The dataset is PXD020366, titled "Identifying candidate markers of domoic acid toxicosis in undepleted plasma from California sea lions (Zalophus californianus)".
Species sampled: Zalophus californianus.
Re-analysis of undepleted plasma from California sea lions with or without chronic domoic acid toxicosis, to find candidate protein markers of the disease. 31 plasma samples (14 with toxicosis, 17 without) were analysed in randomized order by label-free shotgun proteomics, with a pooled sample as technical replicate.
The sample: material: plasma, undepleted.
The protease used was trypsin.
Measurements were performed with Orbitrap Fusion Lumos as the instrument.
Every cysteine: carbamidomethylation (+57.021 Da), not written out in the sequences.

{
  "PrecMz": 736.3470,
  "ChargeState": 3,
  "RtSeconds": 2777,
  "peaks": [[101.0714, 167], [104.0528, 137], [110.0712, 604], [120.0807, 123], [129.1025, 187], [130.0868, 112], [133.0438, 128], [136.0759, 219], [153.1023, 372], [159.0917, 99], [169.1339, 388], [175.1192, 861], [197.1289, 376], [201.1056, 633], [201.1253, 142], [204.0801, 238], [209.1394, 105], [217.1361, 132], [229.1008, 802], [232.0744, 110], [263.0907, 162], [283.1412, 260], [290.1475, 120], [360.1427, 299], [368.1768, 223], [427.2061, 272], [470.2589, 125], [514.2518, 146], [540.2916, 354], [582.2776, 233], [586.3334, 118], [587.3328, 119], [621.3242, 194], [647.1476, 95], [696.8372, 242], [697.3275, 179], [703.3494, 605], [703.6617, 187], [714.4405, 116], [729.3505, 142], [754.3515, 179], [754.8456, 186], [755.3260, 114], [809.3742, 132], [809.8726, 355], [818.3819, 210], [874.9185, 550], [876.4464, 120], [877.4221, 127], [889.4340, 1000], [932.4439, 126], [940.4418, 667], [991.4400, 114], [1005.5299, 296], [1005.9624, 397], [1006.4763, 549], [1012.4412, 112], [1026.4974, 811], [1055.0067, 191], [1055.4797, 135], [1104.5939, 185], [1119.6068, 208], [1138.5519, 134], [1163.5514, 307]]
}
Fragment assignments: 101.0714 -> Q immonium; 104.0528 -> M immonium; 110.0712 -> H immonium; 136.0759 -> Y immonium; 159.0917 -> W immonium; 169.1339 -> a2; 175.1192 -> y1; 197.1289 -> b2; 201.1056 -> int. PM-CO; 229.1008 -> int. PM; 263.0907 -> int. MM; 290.1475 -> y2; 360.1427 -> int. PMM; 427.2061 -> y3; 540.2916 -> y4; 582.2776 -> y8^2+; 696.8372 -> y10^2+; 703.3494 -> y5; 754.3515 -> y11^2+; 809.3742 -> y12-H2O^2+; 809.8726 -> y12-NH3^2+; 818.3819 -> y12^2+; 874.9185 -> y13^2+; 889.4340 -> y6; 940.4418 -> y14^2+; 1005.9624 -> y15^2+; 1026.4974 -> y7; 1163.5514 -> y8
Best match: VPMMLQDTQHHWYLHDR (confidence 0.99)
Mods: none; Molecular formula: C98H143N29O26S2; Precursor mass error: -0.4 ppm; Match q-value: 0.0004; Protein: Kallistatin (SERPINA4, A0A6J2B954); Protein's organism: Zalophus californianus; Neutral mass: 2206.019 Da; Residues the ladder does not order: V1-P2, T8-Q9